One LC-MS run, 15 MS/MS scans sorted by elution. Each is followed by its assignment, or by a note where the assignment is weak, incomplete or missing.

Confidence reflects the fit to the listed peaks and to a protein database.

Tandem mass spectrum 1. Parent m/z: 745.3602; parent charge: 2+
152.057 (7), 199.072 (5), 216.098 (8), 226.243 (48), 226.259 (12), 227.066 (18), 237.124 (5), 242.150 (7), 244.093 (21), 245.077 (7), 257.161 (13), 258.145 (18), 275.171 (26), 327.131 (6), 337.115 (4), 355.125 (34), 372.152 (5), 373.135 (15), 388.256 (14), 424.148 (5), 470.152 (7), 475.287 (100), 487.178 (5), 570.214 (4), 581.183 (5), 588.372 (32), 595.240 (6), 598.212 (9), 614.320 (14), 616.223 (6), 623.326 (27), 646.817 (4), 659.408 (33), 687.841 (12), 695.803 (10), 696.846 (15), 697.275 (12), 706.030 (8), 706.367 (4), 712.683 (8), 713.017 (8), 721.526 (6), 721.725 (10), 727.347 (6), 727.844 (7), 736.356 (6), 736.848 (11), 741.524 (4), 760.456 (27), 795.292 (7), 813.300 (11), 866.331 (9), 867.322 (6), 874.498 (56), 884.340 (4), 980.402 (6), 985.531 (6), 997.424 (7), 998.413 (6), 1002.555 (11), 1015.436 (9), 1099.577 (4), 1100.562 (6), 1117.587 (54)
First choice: EDQN[Deamidated]QNTAISIQK (confidence 95%)
Share of listed intensity explained: 72%
Peaks accounted for:
275.171	y2+
388.256	y3+
475.287	y4+
588.372	y5+
659.408	y6+
760.456	y7+
874.498	y8+
1002.555	y9+
1117.587	y10+
623.326	y11++
245.077	b2+
373.135	b3+
616.223	b5+
1015.436	b9+
257.161	y2-H2O+
258.145	y2-NH3+
985.531	y9-NH3+
1099.577	y10-H2O+
1100.562	y10-NH3+
614.320	y11-H2O++
227.066	b2-H2O+
355.125	b3-H2O+
470.152	b4-H2O+
598.212	b5-H2O+
813.300	b7-H2O+
884.340	b8-H2O+
997.424	b9-H2O+
998.413	b9-NH3+
736.356	precursor-H2O++
736.848	precursor-NH3++
216.098	internal NT
242.150	internal IQ
244.093	internal DQ
372.152	internal QN[Deamidated]Q
487.178	internal DQN[Deamidated]Q

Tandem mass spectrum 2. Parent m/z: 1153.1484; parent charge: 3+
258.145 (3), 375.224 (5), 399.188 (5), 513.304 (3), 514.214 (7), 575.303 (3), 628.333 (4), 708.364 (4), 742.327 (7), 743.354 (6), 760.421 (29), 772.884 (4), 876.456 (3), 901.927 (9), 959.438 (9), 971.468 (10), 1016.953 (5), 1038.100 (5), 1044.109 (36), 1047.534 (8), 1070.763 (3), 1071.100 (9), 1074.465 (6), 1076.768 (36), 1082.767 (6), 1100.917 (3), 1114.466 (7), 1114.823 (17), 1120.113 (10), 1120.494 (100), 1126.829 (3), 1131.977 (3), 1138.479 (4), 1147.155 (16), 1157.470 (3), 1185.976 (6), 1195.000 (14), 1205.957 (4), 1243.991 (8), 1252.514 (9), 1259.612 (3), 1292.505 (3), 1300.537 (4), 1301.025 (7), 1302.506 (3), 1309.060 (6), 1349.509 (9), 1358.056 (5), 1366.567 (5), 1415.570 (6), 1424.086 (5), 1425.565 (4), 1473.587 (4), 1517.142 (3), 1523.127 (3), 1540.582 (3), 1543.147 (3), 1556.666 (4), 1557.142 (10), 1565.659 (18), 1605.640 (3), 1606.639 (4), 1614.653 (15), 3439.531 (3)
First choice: TKPSVDDLDGS[Phospho]DDDDEEERPDATN[Deamidated]GKAEVEK (confidence 90%)
Share of listed intensity explained: 71%
Peaks accounted for:
375.224	y3+
575.303	y5+
760.421	y7+
1047.534	y10+
1259.612	y12+
708.364	y13++
772.884	y14++
901.927	y16++
959.438	y17++
1016.953	y18++
1074.465	y19++
1131.977	y20++
1243.991	y22++
1358.056	y24++
1415.570	y25++
1614.653	y29++
1076.768	y29+++
513.304	b5+
628.333	b6+
743.354	b7+
971.468	b9+
1540.582	b14+
1205.957	b21++
1349.509	b24++
258.145	y2-H2O+
1195.000	y22-H3PO4++
1252.514	y23-H3PO4++
1309.060	y24-H3PO4++
1366.567	y25-H3PO4++
1424.086	y26-H3PO4++
1517.142	y28-H3PO4++
1565.659	y29-H3PO4++
1605.640	y29-H2O++
1292.505	b12-H2O+
1300.537	b24-H3PO4++
1120.494	precursor-H3PO4+++
1147.155	precursor-H2O+++
399.188	internal PSVD
514.214	internal PSVDD

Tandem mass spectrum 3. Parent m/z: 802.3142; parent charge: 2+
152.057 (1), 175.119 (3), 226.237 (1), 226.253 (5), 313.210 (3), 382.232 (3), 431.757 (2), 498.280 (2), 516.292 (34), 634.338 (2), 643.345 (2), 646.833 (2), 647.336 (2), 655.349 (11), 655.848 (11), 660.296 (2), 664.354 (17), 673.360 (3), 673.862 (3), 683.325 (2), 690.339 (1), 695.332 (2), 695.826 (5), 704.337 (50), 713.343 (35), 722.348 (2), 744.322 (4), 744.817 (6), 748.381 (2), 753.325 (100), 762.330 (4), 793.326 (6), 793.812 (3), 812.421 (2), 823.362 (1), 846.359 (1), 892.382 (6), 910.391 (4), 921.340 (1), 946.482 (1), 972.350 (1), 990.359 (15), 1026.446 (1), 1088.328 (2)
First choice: RRS[Phospho]PT[Phospho]YS[Phospho]PPFR (confidence 98%)
Share of listed intensity explained: 46%
Peaks accounted for:
175.119	y1+
516.292	y4+
846.359	y6+
313.210	b2+
921.340	b6+
1088.328	b7+
498.280	y4-H2O+
748.381	y6-H3PO4+
1026.446	y8-H3PO4+
382.232	b3-H3PO4+
660.296	b5-H3PO4+
823.362	b6-H3PO4+
990.359	b7-H3PO4+
753.325	precursor-H3PO4++

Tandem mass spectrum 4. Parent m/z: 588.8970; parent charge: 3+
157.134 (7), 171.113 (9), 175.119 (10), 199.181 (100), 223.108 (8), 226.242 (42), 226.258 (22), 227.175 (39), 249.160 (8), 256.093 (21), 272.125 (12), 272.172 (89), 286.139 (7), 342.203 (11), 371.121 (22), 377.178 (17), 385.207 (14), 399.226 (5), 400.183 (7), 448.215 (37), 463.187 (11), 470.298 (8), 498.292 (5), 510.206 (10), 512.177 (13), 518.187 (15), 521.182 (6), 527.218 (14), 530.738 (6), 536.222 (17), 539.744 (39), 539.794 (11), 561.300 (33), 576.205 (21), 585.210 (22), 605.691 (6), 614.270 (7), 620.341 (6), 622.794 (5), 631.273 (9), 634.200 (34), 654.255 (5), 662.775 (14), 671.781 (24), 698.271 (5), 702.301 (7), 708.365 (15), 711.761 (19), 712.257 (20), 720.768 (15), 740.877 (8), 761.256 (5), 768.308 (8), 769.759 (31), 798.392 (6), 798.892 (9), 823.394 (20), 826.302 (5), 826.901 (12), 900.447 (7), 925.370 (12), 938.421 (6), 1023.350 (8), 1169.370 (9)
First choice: LLDGVGAS[Phospho]SS[Phospho]AHGT[Phospho]PR (confidence 35%); or LLDGVGASS[Phospho]S[Phospho]AHGT[Phospho]PR (confidence 35%); or LLDGVGAS[Phospho]S[Phospho]SAHGT[Phospho]PR (confidence 25%)
Peaks accounted for (first sequence):
175.119	y1+
272.172	y2+
510.206	y4+
605.691	y10++
634.200	y11++
769.759	y14++
826.302	y15++
227.175	b2+
342.203	b3+
399.226	b4+
498.292	b5+
521.182	y9-H3PO4++
585.210	y11-H3PO4++
720.768	y14-H3PO4++
698.271	b14-H3PO4++
199.181	a2+
470.298	a5+
272.125	internal DGV
286.139	internal LDG
385.207	internal LDGV

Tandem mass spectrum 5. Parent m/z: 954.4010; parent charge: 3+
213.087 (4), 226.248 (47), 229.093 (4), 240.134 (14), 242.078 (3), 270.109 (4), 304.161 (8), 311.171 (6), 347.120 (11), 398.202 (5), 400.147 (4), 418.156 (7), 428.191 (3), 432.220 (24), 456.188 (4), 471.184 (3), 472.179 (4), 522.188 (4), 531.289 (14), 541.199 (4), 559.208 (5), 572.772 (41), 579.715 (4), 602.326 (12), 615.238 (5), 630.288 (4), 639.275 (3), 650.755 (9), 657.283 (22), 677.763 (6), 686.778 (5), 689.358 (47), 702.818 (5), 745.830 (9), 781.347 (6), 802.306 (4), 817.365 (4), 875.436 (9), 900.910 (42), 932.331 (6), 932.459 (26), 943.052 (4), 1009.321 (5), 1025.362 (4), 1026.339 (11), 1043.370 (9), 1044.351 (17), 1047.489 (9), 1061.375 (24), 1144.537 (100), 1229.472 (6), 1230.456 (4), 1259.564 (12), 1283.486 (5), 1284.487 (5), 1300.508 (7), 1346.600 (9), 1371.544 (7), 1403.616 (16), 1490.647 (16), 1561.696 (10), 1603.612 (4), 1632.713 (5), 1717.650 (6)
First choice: ENNNSN[Deamidated]GNSEPAAASGSDPDGWSAVQER (confidence 75%); or ENNNSNGN[Deamidated]SEPAAASGSDPDGWSAVQER (confidence 20%)
Peaks accounted for (first sequence):
304.161	y2+
432.220	y3+
531.289	y4+
602.326	y5+
689.358	y6+
875.436	y7+
932.459	y8+
1047.489	y9+
1144.537	y10+
572.772	y10++
1259.564	y11+
630.288	y11++
1346.600	y12+
1403.616	y13+
1490.647	y14+
745.830	y14++
1561.696	y15+
781.347	y15++
1632.713	y16+
900.910	y18++
472.179	b4+
559.208	b5+
932.331	b9+
1061.375	b10+
1229.472	b12+
1300.508	b13+
1371.544	b14+
1717.650	b18+
541.199	b5-H2O+
1043.370	b10-H2O+
1044.351	b10-NH3+
1283.486	b13-NH3+
213.087	internal DP
229.093	internal NN
240.134	internal PAA
270.109	internal PDG
311.171	internal PAAA
347.120	internal SGSD
398.202	internal PAAAS
456.188	internal PDGW
1284.487	b13-NH3+ 13C

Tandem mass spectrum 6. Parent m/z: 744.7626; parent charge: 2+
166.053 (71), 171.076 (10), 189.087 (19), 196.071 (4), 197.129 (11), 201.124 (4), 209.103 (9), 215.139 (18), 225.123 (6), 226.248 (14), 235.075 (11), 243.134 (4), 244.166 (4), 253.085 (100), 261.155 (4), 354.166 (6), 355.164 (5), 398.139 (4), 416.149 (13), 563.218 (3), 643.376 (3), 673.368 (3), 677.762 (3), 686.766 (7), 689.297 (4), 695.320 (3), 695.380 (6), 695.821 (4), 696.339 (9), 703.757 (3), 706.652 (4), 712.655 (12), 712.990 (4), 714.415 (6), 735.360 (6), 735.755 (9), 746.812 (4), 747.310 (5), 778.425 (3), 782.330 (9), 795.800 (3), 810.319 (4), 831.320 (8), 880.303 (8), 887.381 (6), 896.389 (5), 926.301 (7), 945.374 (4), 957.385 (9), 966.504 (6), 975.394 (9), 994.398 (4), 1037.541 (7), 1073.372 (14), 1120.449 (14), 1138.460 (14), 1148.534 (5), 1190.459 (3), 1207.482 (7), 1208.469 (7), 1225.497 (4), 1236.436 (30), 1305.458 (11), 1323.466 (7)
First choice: GSSFNHT[Phospho]DFYSM[Oxidation] (confidence 35%); or GSS[Phospho]FNHTDFYSM[Oxidation] (confidence 20%)
Peaks accounted for (first sequence):
166.053	y1+
253.085	y2+
416.149	y3+
563.218	y4+
926.301	b8+
1073.372	b9+
1236.436	b10+
1323.466	b11+
189.087	y2-CH4SO+
235.075	y2-H2O+
398.139	y3-H2O+
975.394	b9-H3PO4+
1138.460	b10-H3PO4+
1225.497	b11-H3PO4+
1305.458	b11-H2O+
735.755	precursor-H2O++

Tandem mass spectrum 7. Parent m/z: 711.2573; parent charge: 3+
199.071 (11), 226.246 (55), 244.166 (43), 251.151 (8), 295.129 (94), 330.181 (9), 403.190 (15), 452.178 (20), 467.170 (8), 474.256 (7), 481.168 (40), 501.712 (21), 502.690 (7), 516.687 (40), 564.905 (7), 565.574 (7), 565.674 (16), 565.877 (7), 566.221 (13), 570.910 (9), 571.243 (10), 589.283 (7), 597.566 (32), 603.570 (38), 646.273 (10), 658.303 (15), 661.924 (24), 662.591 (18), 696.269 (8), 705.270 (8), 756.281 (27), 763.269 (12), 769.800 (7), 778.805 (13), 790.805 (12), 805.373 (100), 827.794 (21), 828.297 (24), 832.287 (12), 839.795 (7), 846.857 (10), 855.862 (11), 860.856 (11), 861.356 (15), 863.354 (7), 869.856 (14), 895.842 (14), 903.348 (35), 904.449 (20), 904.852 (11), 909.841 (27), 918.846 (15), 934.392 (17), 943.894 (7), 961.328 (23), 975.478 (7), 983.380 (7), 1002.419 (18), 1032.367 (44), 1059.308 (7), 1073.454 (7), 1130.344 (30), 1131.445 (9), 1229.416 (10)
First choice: IHS[Phospho]DTES[Phospho]EAVFS[Phospho]DTEPK (confidence 65%); or IHSDT[Phospho]ES[Phospho]EAVFS[Phospho]DTEPK (confidence 20%); or IHS[Phospho]DT[Phospho]ESEAVFS[Phospho]DTEPK (confidence 5%)
Peaks accounted for (first sequence):
244.166	y2+
474.256	y4+
589.283	y5+
756.281	y6+
903.348	y7+
452.178	y7++
1002.419	y8+
501.712	y8++
1073.454	y9+
251.151	b2+
763.269	b6+
1059.308	b8+
1130.344	b9+
565.674	b9++
1229.416	b10+
658.303	y6-H3PO4+
805.373	y7-H3PO4+
403.190	y7-H3PO4++
904.449	y8-H3PO4+
975.478	y9-H3PO4+
832.287	b7-H3PO4+
961.328	b8-H3PO4+
481.168	b8-H3PO4++
1032.367	b9-H3PO4+
516.687	b9-H3PO4++
1131.445	b10-H3PO4+
566.221	b10-H3PO4++

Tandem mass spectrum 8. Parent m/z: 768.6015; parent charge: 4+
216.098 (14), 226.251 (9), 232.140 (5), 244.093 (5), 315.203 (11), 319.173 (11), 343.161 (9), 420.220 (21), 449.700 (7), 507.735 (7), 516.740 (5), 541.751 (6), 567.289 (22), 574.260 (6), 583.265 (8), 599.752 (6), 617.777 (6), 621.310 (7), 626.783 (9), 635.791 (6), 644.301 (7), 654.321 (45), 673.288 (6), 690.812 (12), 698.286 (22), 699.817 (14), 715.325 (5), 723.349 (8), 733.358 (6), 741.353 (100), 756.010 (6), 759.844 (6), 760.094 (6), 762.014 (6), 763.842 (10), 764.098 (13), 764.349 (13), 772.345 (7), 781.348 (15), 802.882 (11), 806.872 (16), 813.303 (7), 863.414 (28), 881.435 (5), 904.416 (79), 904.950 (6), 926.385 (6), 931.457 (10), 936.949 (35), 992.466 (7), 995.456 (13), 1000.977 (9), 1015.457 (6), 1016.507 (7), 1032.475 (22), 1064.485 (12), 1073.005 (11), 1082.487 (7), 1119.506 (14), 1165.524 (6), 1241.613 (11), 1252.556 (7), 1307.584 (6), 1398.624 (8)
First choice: LSKS[Phospho]DDSLGSQFLM[Oxidation]SHPQASTGQQEPAK via the M+1 peak (confidence 40%); or LS[Phospho]KSDDSLGSQFLM[Oxidation]SHPQASTGQQEPAK via the M+1 peak (confidence 35%); or LSKSDDS[Phospho]LGSQFLM[Oxidation]SHPQASTGQQEPAK via the M+1 peak (confidence 15%)
Peaks accounted for (first sequence):
315.203	y3+
1016.507	y10+
1241.613	y12+
621.310	y12++
733.358	y14++
806.872	y15++
863.414	y16++
936.949	y17++
1000.977	y18++
1073.005	y20++
813.303	b7+
926.385	b8+
599.752	b11++
673.288	b12++
904.950	y17-CH4SO++
992.466	y18-NH3++
1064.485	y20-NH3++
715.325	b7-H3PO4+
763.842	precursor-H2O++++
764.098	precursor-NH3++++
764.349	precursor-NH3++++ 13C

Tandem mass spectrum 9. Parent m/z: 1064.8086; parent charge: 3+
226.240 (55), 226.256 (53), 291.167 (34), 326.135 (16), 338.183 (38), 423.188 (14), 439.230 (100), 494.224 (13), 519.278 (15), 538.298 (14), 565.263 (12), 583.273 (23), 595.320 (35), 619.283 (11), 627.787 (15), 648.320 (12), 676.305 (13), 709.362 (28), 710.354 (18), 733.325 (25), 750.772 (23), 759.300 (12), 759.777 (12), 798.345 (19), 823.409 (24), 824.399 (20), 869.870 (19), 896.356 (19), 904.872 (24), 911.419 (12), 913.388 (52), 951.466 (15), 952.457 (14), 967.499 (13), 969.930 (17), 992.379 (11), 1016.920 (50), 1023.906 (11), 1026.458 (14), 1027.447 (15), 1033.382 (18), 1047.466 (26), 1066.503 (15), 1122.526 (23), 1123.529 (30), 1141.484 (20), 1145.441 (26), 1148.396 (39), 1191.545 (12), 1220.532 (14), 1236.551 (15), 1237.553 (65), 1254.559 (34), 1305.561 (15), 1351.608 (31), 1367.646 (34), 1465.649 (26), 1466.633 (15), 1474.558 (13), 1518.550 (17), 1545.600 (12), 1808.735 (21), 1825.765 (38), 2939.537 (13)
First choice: EVDPAANDTNNLISGSENNNGN[Deamidated]QNNGVTYR (confidence 50%); or EVDPAANDTNNLISGSENNN[Deamidated]GNQNNGVTYR (confidence 25%); or EVDPAANDTNNLISGSENNNGNQNN[Deamidated]GVTYR (confidence 15%); or EVDPAANDTNNLISGSENNNGNQN[Deamidated]NGVTYR (confidence 5%)
Peaks accounted for (first sequence):
338.183	y2+
439.230	y3+
538.298	y4+
595.320	y5+
709.362	y6+
823.409	y7+
951.466	y8+
1066.503	y9+
1123.529	y10+
1237.553	y11+
619.283	y11++
1351.608	y12+
676.305	y12++
1465.649	y13+
733.325	y13++
869.870	y16++
1825.765	y17+
969.930	y18++
1026.458	y19++
1305.561	y24++
583.273	b6+
913.388	b9+
1027.447	b10+
1141.484	b11+
1254.559	b12+
1367.646	b13+
1220.532	y11-NH3+
1808.735	y17-NH3+
904.872	y17-NH3++
326.135	b3-H2O+
423.188	b4-H2O+
494.224	b5-H2O+
565.263	b6-H2O+
896.356	b9-NH3+
1236.551	b12-H2O+

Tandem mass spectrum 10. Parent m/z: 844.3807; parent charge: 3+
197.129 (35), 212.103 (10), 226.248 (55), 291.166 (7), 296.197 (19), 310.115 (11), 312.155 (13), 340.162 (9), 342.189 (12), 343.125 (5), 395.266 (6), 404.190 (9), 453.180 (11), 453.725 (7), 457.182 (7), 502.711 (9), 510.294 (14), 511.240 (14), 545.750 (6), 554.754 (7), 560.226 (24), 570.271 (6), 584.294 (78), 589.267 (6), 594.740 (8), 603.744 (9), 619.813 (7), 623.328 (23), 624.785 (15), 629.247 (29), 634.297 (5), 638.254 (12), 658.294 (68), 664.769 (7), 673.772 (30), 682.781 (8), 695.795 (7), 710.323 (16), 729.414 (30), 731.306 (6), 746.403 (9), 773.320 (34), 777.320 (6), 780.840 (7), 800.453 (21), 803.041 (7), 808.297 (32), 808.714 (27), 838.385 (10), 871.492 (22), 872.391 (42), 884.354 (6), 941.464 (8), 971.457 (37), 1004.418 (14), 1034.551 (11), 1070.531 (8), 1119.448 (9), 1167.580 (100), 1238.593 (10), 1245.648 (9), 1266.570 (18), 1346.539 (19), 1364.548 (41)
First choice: NRAPS[Phospho]SDPVDSSAPVVVDPNQYH (confidence 50%); or NRAPSS[Phospho]DPVDSSAPVVVDPNQYH (confidence 45%)
Peaks accounted for (first sequence):
658.294	y5+
773.320	y6+
872.391	y7+
971.457	y8+
1070.531	y9+
1167.580	y10+
584.294	y10++
619.813	y11++
342.189	b3+
808.297	b7+
453.180	b8++
1004.418	b9+
502.711	b9++
1119.448	b10+
560.226	b10++
603.744	b11++
1364.548	b13+
682.781	b13++
731.306	b14++
780.840	b15++
710.323	b7-H3PO4+
404.190	b8-H3PO4++
453.725	b9-H3PO4++
511.240	b10-H3PO4++
554.754	b11-H3PO4++
594.740	b11-H2O++
638.254	b12-H2O++
1266.570	b13-H3PO4+
1346.539	b13-H2O+
673.772	b13-H2O++
197.129	internal PV
212.103	internal PN
296.197	internal PVV
312.155	internal DPV
340.162	internal PNQ
395.266	internal PVVV
510.294	internal PVVVD

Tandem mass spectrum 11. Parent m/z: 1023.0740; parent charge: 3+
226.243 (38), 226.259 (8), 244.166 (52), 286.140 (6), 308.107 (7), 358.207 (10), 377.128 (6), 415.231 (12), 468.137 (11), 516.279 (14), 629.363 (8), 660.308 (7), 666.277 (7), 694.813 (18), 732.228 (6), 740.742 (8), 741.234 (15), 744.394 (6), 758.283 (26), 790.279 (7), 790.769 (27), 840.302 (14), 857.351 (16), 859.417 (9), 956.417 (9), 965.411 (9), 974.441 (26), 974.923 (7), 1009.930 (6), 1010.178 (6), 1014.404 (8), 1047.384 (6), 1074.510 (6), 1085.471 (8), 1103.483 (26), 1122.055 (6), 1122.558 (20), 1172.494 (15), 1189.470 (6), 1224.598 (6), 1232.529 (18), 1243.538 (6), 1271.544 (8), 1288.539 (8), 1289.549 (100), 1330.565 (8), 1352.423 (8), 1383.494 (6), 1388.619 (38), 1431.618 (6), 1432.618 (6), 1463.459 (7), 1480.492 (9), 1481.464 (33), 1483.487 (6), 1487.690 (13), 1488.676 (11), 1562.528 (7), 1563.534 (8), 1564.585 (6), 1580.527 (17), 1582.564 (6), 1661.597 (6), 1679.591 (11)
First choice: TYNAN[Deamidated]TS[Phospho]SSDDDEVVVGEEDDDLTGNPK (confidence 50%); or TYN[Deamidated]ANTS[Phospho]SSDDDEVVVGEEDDDLTGNPK (confidence 40%)
Peaks accounted for (first sequence):
244.166	y2+
358.207	y3+
415.231	y4+
516.279	y5+
629.363	y6+
744.394	y7+
859.417	y8+
974.441	y9+
1103.483	y10+
1232.529	y11+
1289.549	y12+
1388.619	y13+
694.813	y13++
1487.690	y14+
666.277	b6+
1352.423	b12+
1481.464	b13+
1580.527	b14+
1679.591	b15+
1085.471	y10-H2O+
1271.544	y12-H2O+
1383.494	b13-H3PO4+
1463.459	b13-H2O+
1562.528	b14-H2O+
1661.597	b15-H2O+
286.140	internal VGE
1563.534	b14-H2O+ 13C

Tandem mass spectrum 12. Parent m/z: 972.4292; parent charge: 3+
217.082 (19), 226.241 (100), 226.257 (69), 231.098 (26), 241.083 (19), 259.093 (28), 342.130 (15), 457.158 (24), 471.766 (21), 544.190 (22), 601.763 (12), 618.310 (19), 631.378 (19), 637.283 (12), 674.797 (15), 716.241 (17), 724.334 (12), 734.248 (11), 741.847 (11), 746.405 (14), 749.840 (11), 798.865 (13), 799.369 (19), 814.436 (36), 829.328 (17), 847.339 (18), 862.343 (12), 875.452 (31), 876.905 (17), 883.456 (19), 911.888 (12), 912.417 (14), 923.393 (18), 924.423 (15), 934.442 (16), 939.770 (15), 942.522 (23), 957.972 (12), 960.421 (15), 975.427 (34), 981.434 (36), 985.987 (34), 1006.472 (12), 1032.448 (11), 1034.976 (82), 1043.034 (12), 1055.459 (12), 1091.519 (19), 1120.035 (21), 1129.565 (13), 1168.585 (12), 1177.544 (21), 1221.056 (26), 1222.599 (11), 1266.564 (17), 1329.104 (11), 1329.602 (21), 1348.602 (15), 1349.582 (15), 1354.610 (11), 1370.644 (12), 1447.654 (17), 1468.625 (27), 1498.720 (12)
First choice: EETDSN[Deamidated]GIGSTAGVDSGDIS[Phospho]PVDDIQKK (confidence 90%)
Share of listed intensity explained: 47%
Peaks accounted for:
631.378	y5+
746.405	y6+
942.522	y8+
471.766	y8++
1222.599	y10+
798.865	y14++
876.905	y16++
912.417	y17++
1006.472	y19++
1034.976	y20++
1091.519	y21++
1120.035	y22++
1177.544	y23++
1221.056	y24++
1329.104	y26++
259.093	b2+
734.248	b7+
847.339	b8+
985.987	y20-H3PO4++
241.083	b2-H2O+
342.130	b3-H2O+
457.158	b4-H2O+
544.190	b5-H2O+
716.241	b7-H2O+
829.328	b8-H2O+
231.098	a2+
939.770	precursor-H3PO4+++
217.082	internal TD
799.369	y14++ 13C
1329.602	y26++ 13C

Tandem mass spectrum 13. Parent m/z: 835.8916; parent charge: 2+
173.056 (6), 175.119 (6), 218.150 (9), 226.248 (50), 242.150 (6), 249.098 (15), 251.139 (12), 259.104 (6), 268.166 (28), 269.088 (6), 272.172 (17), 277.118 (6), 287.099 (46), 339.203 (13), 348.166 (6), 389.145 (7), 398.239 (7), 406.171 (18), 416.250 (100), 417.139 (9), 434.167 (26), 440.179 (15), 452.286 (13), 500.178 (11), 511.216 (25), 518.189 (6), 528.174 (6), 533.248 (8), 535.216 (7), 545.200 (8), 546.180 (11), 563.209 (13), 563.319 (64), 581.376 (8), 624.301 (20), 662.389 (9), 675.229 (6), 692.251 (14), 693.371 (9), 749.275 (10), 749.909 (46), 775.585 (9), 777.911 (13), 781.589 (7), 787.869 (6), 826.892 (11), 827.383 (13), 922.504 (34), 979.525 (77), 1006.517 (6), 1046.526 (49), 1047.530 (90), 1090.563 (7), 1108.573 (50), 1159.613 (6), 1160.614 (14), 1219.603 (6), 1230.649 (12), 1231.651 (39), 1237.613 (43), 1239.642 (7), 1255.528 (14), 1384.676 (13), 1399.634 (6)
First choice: N[Deamidated]GNFEEGPYVFPTAK (confidence 95%)
Share of listed intensity explained: 52%
Peaks accounted for:
218.150	y2+
416.250	y4+
563.319	y5+
662.389	y6+
922.504	y8+
979.525	y9+
1108.573	y10+
1237.613	y11+
1384.676	y12+
173.056	b2+
287.099	b3+
434.167	b4+
563.209	b5+
692.251	b6+
749.275	b7+
1255.528	b11+
398.239	y4-H2O+
1090.563	y10-H2O+
1219.603	y11-H2O+
269.088	b3-H2O+
417.139	b4-NH3+
545.200	b5-H2O+
546.180	b5-NH3+
675.229	b6-NH3+
259.104	a3+
406.171	a4+
535.216	a5+
826.892	precursor-H2O++
827.383	precursor-NH3++
277.118	internal FE

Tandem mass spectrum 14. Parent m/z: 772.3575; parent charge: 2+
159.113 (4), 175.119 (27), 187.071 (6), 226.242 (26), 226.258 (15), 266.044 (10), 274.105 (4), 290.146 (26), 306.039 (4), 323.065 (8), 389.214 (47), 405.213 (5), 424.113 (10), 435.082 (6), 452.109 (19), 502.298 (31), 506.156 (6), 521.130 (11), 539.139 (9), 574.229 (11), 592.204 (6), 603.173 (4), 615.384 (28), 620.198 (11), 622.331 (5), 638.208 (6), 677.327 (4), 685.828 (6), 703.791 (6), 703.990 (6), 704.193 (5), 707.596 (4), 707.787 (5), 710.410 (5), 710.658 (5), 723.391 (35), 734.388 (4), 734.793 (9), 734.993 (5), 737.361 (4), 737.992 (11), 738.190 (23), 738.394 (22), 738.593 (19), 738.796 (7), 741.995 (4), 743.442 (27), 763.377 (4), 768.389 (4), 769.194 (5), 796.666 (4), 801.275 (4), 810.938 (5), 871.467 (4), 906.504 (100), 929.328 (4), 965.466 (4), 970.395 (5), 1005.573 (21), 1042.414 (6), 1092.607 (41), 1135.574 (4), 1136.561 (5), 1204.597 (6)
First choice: NC[Trioxidation]GESVYQLIVDR (confidence 90%)
Share of listed intensity explained: 60%
Peaks accounted for:
175.119	y1+
290.146	y2+
389.214	y3+
502.298	y4+
615.384	y5+
743.442	y6+
906.504	y7+
1005.573	y8+
1092.607	y9+
266.044	b2+
323.065	b3+
452.109	b4+
539.139	b5+
638.208	b6+
801.275	b7+
929.328	b8+
1042.414	b9+
306.039	b3-NH3+
435.082	b4-NH3+
521.130	b5-H2O+
620.198	b6-H2O+
424.113	a4+
187.071	internal GE
274.105	internal GES
405.213	internal YQL

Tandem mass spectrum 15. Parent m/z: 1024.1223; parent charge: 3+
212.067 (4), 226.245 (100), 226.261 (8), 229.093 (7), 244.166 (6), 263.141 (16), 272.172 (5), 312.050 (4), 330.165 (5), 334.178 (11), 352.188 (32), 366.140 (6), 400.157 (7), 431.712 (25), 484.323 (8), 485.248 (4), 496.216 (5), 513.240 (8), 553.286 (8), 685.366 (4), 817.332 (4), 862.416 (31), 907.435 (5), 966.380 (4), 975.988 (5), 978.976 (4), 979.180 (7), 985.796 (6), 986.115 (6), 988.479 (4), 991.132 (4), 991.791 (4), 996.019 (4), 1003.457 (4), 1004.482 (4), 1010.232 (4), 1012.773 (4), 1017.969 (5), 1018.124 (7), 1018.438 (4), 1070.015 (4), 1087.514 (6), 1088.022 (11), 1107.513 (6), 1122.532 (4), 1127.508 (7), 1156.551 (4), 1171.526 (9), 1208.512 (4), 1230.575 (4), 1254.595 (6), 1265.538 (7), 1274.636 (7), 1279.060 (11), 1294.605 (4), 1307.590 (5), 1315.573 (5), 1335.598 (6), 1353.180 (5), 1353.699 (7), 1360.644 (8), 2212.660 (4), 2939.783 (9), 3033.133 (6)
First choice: NNGNISES[Phospho]PPSSSIGFFFGSTPPDSHGPR via the M+1 peak (confidence 60%); or NNGNISESPPSSS[Phospho]IGFFFGSTPPDSHGPR via the M+1 peak (confidence 10%); or NNGNISESPPSS[Phospho]SIGFFFGSTPPDSHGPR via the M+1 peak (confidence 10%); or NNGNISESPPS[Phospho]SSIGFFFGSTPPDSHGPR via the M+1 peak (confidence 5%)
Peaks accounted for (first sequence):
272.172	y2+
553.286	y5+
862.416	y8+
431.712	y8++
1107.513	y11+
1254.595	y12+
1087.514	y21++
1279.060	y24++
1335.598	y25++
229.093	b2+
400.157	b4+
513.240	b5+
212.067	b2-NH3+
496.216	b5-NH3+
485.248	a5+
991.132	precursor-H3PO4+++
330.165	internal ISE
1088.022	y21++ 13C

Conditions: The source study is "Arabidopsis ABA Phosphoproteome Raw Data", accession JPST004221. The material is from Arabidopsis thaliana. Conditions of this sample: strain: Col-0; genotype: wild type; material: root; treatment: abscisic acid (ABA); dose: 50 µM; time: 0 min; extract: phosphopeptide enrichment (HAMMOC). Enzymatic digestion was performed using trypsin. Fragmentation was carried out by HCD, with Q Exactive as the instrument.